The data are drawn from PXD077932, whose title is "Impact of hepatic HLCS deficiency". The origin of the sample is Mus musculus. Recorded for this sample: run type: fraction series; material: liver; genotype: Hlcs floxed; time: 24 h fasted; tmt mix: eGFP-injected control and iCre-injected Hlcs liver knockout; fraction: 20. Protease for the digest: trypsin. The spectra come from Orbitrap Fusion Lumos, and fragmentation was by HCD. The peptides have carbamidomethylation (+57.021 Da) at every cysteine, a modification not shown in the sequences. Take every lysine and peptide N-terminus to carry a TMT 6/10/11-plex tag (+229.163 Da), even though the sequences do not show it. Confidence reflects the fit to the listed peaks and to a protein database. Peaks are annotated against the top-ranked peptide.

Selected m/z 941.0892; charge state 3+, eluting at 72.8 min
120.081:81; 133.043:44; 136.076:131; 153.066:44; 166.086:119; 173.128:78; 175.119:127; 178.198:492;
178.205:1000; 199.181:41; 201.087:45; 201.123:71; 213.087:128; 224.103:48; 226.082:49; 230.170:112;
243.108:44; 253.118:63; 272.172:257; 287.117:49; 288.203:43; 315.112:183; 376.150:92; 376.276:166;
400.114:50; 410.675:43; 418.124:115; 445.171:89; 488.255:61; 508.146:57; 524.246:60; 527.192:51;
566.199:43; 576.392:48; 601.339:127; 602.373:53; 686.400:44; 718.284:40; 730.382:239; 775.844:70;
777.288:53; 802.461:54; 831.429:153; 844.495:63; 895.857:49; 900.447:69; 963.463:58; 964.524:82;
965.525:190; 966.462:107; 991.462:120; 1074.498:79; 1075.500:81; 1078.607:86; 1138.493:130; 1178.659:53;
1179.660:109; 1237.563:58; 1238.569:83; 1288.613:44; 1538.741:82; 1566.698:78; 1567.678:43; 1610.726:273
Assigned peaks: b(4) 730.382, int. PGC 315.112, b(5) 831.429, Imm-Y 136.076, b(7) 1138.493, b(3) 601.339, b(6) 991.462, y(1) 166.086, tag ion 230.170, int. PDY 376.150, b(8) M+1 1238.569, Imm-F 120.081, b(7)-64 M+1 1075.500, b(7)-64 1074.498, b(11) 1566.698, y(2) 253.118, b(2) 488.255, a(6) 963.463, b(8) 1237.563, int. PGCPD 527.192, Imm-C(cam) 133.043, y(14)-17 1567.678
Proposed sequence: EELETCM[+15.9949]VNQSPGCPDYSILSF
Est. probability: 0.90
Mods: oxidation on M7; Formula: C117[13C]4H186N27[15N]O43S3; Theoretical neutral mass: 2820.2495 Da; Precursor error: -1.3 ppm; Explained intensity: 32%; Bonds covered: 10 of 21; Source protein: 4-aminobutyrate aminotransferase, mitochondrial (Abat, P61922); Protein's organism: Mus musculus; Measured neutral mass: 2820.246 Da; Cleavage: one end was not made by the enzyme; Residues the ladder does not order: E1-E2, N9-S11, P12-L20